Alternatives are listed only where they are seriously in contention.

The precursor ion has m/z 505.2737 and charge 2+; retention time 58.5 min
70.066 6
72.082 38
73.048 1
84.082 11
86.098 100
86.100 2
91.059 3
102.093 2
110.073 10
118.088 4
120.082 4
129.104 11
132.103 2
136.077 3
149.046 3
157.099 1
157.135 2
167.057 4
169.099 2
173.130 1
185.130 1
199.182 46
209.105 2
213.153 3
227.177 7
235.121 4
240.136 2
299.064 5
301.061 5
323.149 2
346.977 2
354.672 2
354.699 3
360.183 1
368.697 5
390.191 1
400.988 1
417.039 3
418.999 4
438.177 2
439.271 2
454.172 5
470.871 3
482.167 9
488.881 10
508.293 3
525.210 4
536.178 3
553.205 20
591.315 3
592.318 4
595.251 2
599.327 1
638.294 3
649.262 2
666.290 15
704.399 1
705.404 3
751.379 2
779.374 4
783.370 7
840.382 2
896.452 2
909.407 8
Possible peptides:
- IIDDNHAIV [99%]
PTMs: none
Elemental formula: C44H72N12O15
Theoretical neutral mass: 1008.5240 Da
Matched intensity: 57%
Backbone bonds with an ion: 6 of 8
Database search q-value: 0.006
Protein: 26S proteasome regulatory subunit 4 (PSMC1, P62191)
Location: 115-123
Order not shown by the fragments: D3-N5
Fragment matches:
- y1 +V, 118.088
- y4 +HAI, 439.271
- y7 +DDN, 783.370
- y8 +I, 896.452
- b2 +II, 227.177
- b6 2+, 354.672
- b7 +A, 779.374
- b7 2+, 390.191
- a2, 199.182
- a7, 751.379
- int(AI-CO), 157.135
- int(AI), 185.130
- int(HA), 209.105
- int(NHA), 323.149
- int(DNHA), 438.177
- int(DDNH), 482.167
- V immonium, 72.082
- L/I immonium, 86.098
- H immonium, 110.073

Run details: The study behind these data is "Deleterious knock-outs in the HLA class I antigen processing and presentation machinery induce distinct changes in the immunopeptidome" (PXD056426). Sample: Homo sapiens. Conditions of this sample: strain: HAP1; material: cultured cells; extract: HLA class I immunopeptides (W6/32 immunoprecipitation). Protease: none. Spectra were acquired by HCD fragmentation; the instrument was Q Exactive HF.